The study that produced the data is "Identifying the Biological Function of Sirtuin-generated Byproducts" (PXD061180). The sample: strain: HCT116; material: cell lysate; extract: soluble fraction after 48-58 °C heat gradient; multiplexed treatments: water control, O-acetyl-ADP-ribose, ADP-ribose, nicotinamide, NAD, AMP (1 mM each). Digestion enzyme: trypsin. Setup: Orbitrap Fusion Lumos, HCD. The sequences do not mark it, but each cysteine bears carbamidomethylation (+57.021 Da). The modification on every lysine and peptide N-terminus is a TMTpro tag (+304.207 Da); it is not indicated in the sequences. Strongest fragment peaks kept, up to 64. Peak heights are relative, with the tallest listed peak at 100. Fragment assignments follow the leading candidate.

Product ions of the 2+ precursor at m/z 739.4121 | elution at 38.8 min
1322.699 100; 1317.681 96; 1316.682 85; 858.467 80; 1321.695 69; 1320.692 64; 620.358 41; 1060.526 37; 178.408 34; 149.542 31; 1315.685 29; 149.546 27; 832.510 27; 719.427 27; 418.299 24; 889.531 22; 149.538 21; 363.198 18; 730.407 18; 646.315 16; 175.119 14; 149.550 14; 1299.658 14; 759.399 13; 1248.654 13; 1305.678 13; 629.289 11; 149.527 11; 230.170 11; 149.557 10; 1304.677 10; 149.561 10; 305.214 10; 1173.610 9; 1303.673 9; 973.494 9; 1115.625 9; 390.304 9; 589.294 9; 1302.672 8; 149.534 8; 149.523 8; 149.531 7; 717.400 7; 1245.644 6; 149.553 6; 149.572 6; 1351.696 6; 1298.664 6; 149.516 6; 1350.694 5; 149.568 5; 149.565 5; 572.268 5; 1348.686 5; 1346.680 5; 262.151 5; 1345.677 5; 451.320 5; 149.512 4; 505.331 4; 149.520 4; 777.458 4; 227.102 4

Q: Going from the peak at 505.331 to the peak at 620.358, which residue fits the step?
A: The spacing of 115.027 matches aspartate (D), whose residue mass is 115.027.

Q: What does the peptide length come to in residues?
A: 11 amino acid residues.

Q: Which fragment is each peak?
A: 858.467 y8+, 620.358 b3+, 1060.526 y10+, 832.510 b5+, 719.427 b4+, 418.299 b1+, 889.531 b6+, 363.198 y3+, 730.407 p-H2O++, 646.315 y6+, 175.119 y1+, 759.399 y7+, 629.289 y6-NH3+, 305.214 intact tag, 973.494 y9+, 1115.625 b8+, 390.304 a1+, 589.294 y5+, 572.268 y5-NH3+, 262.151 y2+, 505.331 b2+

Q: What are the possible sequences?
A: LSDVLGPETSR
Probability: 0.99

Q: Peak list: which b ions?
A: b1, b2, b3, b4, b5, b6 and b8.